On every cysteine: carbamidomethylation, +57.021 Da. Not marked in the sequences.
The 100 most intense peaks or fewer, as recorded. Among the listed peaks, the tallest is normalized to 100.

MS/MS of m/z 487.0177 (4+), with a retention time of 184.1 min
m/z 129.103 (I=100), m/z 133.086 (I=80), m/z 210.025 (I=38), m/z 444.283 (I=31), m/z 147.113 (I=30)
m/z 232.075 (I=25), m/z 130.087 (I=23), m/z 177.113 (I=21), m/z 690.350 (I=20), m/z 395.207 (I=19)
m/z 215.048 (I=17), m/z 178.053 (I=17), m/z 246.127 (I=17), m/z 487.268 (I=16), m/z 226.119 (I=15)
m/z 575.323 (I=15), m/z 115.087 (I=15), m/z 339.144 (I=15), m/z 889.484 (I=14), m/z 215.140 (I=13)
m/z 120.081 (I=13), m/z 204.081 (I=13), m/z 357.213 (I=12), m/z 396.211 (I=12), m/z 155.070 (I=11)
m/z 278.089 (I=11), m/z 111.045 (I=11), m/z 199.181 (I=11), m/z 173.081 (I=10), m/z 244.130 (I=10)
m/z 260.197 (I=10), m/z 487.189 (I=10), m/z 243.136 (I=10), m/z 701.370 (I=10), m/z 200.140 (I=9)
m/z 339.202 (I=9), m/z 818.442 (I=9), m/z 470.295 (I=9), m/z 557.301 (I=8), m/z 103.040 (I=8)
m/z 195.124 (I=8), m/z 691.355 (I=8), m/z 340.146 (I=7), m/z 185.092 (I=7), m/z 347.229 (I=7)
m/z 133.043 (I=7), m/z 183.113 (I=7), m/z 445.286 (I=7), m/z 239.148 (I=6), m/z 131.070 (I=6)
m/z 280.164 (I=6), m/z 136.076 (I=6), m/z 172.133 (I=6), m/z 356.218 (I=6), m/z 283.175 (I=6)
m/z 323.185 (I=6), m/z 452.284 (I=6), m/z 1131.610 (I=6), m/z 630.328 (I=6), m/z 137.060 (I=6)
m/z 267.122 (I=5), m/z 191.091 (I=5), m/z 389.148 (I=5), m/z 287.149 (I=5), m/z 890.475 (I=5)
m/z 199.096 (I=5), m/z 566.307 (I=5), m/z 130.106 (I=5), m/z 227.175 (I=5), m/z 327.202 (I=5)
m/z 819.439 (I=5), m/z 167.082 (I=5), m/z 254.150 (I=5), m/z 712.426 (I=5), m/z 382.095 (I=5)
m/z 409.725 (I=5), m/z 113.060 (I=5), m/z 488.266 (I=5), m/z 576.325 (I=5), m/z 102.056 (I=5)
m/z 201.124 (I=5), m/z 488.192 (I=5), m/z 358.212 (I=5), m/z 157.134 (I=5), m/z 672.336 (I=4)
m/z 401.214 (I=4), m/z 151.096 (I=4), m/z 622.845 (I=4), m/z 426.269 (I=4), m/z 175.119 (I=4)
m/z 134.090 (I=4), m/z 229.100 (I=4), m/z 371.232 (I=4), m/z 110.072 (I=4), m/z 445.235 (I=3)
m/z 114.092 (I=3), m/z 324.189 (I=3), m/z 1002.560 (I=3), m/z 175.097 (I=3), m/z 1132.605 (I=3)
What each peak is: 129.103 [y1-H2O], 444.283 [y4], 147.113 [y1], 232.075 [b2], 130.087 [y1-NH3], 690.350 [y6], 575.323 [y5], 889.484 [y8], 204.081 [a2], 357.213 [int LDK], 260.197 [y2], 701.370 [b6], 818.442 [y7], 470.295 [int LDKL], 557.301 [y10-H2O++], 691.355 [y6 iso1], 347.229 [y3], 133.043 [imm C(cam)], 445.286 [y4 iso1], 356.218 [int LIE], 1131.610 [y10], 389.148 [int CLD], 566.307 [y10++], 130.106 [y1-H2O iso1], 819.439 [y7 iso1], 409.725 [y7++], 576.325 [y5 iso1], 102.056 [imm E], 672.336 [y6-H2O], 401.214 [y7-NH3++], 622.845 [y11++], 426.269 [y4-H2O], 1002.560 [y9], 1132.605 [y10 iso1]
Candidate: ACLDKLIELAKDMPSLK - 99%
Molecular formula: C85H149N21O26S2; Monoisotopic mass: 1944.0424 Da; Precursor error: -0.4 ppm; Bond coverage: 12 of 16; Protein: Myeloid cell nuclear differentiation antigen (MNDA, P41218); Protein positions: 60-76; Species: Homo sapiens; Precursor neutral mass: 1944.042 Da

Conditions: Organism: Homo sapiens. Conditions of this sample: material: peripheral blood mononuclear cells; treatment: inflammatory stimulation; extract: nuclear proteins; method: Q Exactive LC-MS/MS. Fragmentation | HCD.